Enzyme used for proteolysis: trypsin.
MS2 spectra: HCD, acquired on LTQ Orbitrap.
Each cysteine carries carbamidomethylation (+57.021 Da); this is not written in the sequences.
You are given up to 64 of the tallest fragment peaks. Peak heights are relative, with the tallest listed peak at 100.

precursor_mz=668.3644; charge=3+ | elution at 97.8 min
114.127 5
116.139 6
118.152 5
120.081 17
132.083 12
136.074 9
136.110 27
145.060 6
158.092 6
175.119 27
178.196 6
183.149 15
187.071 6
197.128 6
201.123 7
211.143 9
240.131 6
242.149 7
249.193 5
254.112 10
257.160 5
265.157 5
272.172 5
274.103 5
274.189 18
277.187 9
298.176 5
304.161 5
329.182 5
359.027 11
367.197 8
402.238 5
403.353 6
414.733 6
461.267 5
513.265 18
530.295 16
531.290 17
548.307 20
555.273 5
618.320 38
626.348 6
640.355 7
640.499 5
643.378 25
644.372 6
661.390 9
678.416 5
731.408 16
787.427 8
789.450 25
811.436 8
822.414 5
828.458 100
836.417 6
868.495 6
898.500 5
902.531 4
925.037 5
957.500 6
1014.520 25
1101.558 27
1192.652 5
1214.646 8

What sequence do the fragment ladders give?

The precursor has m/z 668.3644 and charge 3+, which gives a neutral mass of 2002.071 Da.

With water plus a proton (19.018) as the starting point, the y ladder from the C-terminus reads:
y1 175.119: +156.101 = R
y2 274.189: +99.070 = V
y 531.290: +257.101 = a mass that would fit A + W, or C(+57.02) + P, or E + Q
y 618.320: +87.030 = S
y 731.408: +113.088 = L/I
y 828.458: +97.050 = P
y 957.500: +129.042 = E
y 1014.520: +57.020 = G
y 1101.558: +87.038 = S
y 1214.646: +113.088 = L/I
Between the last y ion and the whole peptide (MH+): 788.43 = residues left unassigned

Reading the b ions from the N-terminus, with a proton (1.007) as the start:
b 277.187: +276.180 = residues left unassigned
b 461.267: +184.080 = a mass that would fit P + S
b 548.307: +87.040 = S
b 661.390: +113.083 = L/I
b 789.450: +128.060 = Q
b 902.531: +113.081 = L/I

That gives [276.180 Da][184.080 Da]SLQLSGEPLS[257.101 Da]VR; these steps do not settle the rest. Each L may be isoleucine.

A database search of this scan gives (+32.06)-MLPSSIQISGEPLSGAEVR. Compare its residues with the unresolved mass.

- (+32.06)-ML: calculated 276.181, observed 276.180
- PS: calculated 184.085, observed 184.080
- GAE: calculated 257.101, observed 257.101
Calculated mass 2002.071 Da; observed 2002.071 Da.

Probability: 90%
Annotation: [(136.110, "a(1)"), (145.060, "SG internal"), (158.092, "y(1)-NH3"), (175.119, "y(1)"), (183.149, "LP-CO internal"), (187.071, "GE internal"), (201.123, "SI internal"), (211.143, "LP internal"), (242.149, "IQ internal"), (249.193, "a(2)"), (257.160, "y(2)-NH3"), (274.103, "SGE internal"), (274.189, "y(2)"), (277.187, "b(2)"), (298.176, "LPS internal"), (329.182, "SIQ internal"), (414.733, "y(8)++"), (461.267, "b(4)"), (513.265, "PSSIQ internal"), (530.295, "b(5)-H2O"), (531.290, "y(5)"), (548.307, "b(5)"), (618.320, "y(6)"), (626.348, "PSSIQI internal"), (643.378, "b(6)-H2O"), (661.390, "b(6)"), (731.408, "y(7)"), (789.450, "b(7)"), (811.436, "y(8)-NH3"), (828.458, "y(8)"), (902.531, "b(8)"), (957.500, "y(9)"), (1014.520, "y(10)"), (1101.558, "y(11)"), (1214.646, "y(12)")]